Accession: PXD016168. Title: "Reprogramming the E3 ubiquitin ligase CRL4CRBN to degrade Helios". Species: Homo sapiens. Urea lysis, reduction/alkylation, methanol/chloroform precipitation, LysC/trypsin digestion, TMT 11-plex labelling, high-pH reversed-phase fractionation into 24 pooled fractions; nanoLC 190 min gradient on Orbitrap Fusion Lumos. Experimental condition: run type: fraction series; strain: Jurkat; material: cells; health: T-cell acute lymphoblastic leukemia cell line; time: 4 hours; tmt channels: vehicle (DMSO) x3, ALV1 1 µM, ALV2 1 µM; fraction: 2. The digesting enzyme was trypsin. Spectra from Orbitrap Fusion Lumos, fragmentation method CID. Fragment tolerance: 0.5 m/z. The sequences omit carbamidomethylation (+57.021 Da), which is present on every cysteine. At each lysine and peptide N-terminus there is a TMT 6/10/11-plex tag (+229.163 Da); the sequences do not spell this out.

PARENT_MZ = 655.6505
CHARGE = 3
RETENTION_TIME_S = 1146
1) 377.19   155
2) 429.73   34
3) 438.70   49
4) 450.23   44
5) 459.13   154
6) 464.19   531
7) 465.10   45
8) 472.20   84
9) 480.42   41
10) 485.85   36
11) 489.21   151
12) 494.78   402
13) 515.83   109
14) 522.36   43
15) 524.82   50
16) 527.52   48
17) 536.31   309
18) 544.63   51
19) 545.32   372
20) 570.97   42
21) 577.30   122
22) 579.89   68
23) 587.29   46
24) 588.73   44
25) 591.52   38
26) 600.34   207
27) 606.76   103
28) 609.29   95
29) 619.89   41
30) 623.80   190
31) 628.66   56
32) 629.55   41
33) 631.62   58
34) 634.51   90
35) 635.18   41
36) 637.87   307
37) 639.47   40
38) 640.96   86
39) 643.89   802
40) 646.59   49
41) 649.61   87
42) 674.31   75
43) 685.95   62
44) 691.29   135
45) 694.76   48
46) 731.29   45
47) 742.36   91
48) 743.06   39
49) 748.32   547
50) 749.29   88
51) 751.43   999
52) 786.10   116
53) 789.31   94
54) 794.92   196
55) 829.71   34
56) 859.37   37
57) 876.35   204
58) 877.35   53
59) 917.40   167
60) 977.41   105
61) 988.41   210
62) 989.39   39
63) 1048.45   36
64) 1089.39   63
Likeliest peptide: EIN[+0.9840]SDQATQGNISSDR (prob. 98%)
Formula: C75[13C]4H130N23[15N]O34 | Bond coverage: 11 of 15 | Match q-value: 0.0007 | Source protein: Sister chromatid cohesion protein PDS5 homolog A (PDS5A, Q29RF7) | Location: 1220-1235 | Organism: Homo sapiens | Order not fixed by the main ion series: E1-I2, S4-D5, S14-R16
Annotated peaks: 751.43 [b12^2], 748.32 [y7], 464.19 [y4], 494.78 [b7^2], 545.32 [b8^2], 536.31 [b8-H2O^2], 637.87 [b10^2], 988.41 [b7], 600.34 [b9-H2O^2], 876.35 [y8], 794.92 [b13^2 or y15-H2O^2], 917.40 [b6], 377.19 [y3], 489.21 [y9^2], 691.29 [y6], 577.30 [y5], 786.10 [b13-H2O^2], 515.83 [y10-H2O^2], 977.41 [y9], 609.29 [b9^2], 789.31 [b5], 742.36 [b12-H2O^2], 749.29 [y7 M+1], 649.61 [precursor-H2O^3], 472.20 [b2], 1089.39 [b8], 877.35 [y8 M+1], 524.82 [y10^2], 438.70 [y8^2], 694.76 [b11^2], 587.29 [b3], 465.10 [y4 M+1], 731.29 [y7-NH3], 588.73 [y11^2], 989.39 [b7 M+1], 859.37 [y8-NH3], 1048.45 [y10]